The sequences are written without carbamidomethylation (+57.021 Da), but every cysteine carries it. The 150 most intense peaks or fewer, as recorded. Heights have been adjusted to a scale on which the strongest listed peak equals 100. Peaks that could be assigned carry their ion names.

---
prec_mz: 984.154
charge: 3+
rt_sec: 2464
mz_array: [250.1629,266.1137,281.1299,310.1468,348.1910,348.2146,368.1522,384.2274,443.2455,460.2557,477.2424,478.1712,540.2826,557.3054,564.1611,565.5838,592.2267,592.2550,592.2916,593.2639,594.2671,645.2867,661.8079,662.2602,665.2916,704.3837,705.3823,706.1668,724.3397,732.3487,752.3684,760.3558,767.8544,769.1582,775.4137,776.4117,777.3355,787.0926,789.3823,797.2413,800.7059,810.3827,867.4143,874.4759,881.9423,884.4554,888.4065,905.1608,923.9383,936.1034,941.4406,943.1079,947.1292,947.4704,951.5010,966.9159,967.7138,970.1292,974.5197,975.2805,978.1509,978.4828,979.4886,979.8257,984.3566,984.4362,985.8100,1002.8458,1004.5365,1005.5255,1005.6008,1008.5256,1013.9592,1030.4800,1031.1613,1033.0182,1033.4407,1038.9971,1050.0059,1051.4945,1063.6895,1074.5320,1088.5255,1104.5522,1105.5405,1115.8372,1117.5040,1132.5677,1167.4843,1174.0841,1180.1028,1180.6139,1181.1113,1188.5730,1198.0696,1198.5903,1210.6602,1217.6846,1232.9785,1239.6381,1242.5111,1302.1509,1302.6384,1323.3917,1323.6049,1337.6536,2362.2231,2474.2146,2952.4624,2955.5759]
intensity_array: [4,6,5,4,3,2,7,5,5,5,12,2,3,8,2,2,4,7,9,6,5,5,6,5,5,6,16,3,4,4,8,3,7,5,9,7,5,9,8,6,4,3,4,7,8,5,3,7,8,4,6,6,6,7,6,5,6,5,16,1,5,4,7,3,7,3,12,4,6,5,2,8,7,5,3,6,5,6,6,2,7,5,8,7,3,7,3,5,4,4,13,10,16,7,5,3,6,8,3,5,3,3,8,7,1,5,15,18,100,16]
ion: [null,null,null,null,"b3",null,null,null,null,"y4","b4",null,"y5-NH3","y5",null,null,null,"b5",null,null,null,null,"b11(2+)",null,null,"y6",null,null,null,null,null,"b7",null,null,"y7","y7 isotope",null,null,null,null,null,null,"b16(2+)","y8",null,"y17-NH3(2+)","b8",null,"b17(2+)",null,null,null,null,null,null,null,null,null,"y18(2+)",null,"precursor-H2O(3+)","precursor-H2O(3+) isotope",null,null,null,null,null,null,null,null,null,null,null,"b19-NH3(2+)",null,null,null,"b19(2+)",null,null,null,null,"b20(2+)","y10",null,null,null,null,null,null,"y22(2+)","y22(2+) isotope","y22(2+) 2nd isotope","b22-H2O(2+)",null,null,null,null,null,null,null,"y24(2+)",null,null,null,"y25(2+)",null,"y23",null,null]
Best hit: LYAEDPAQDYRPSAGVLTEVAFPEGVR
Assignment confidence: confident
PTMs: none
Matched intensity: 29%
Bond coverage: 15 of 26
Protein: Urea carboxylase (CCNA_01905, A0A0H3C9E1)
Residues: 339-365
Organism: Caulobacter vibrioides
Observed mass: 2949.440 Da

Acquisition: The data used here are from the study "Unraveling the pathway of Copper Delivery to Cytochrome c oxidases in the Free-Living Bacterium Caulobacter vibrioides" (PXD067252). Origin (species): Caulobacter vibrioides NA1000. Sample details: strain: NA1000; material: whole cells. Proteolysis: trypsin. Source instrument: timsTOF Pro.